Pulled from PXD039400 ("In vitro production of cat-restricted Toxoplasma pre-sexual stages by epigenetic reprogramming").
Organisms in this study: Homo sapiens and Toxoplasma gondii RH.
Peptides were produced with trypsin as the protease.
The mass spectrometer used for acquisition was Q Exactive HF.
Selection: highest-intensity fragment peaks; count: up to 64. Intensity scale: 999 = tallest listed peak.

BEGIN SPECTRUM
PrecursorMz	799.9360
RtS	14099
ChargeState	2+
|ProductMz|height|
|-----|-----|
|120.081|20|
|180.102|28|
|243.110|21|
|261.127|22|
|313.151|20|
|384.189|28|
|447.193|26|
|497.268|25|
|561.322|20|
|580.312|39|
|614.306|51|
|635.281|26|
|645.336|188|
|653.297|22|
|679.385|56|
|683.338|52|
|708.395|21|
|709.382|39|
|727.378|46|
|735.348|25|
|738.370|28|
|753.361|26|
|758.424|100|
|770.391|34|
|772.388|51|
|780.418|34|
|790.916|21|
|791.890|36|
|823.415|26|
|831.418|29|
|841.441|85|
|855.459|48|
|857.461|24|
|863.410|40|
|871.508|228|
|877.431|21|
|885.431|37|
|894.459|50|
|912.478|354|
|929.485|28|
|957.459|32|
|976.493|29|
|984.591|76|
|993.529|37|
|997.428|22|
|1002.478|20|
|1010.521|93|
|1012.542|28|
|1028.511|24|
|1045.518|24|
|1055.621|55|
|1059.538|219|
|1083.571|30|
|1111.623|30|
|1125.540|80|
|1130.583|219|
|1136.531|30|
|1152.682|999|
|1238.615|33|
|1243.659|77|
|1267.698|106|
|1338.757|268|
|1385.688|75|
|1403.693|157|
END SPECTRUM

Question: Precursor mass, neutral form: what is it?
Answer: Neutral mass = 2 × (m/z − 1.00728) = 1597.857 Da.

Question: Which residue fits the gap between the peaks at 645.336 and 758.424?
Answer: The step is 113.088; leucine or isoleucine (L/I) has residue mass 113.084 and matches it.

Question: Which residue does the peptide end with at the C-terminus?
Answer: R (arginine).

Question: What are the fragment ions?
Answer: 120.081 -> immonium F; 261.127 -> b(2); 447.193 -> b(4); 645.336 -> y(5); 758.424 -> y(6); 841.441 -> b(8); 871.508 -> y(7); 984.591 -> y(8); 1055.621 -> y(9); 1152.682 -> y(10); 1267.698 -> y(11); 1338.757 -> y(12)

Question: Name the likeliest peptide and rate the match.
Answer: LM[Oxidation]ADPAILLPEFPR
Conf.: 99%
Next best: none

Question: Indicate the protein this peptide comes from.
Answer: RING-type E3 ubiquitin transferase (BN1205_079755, V5BD48, Toxoplasma gondii), residues 230 to 243.

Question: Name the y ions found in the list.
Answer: y5, y6, y7, y8, y9, y10, y11 and y12.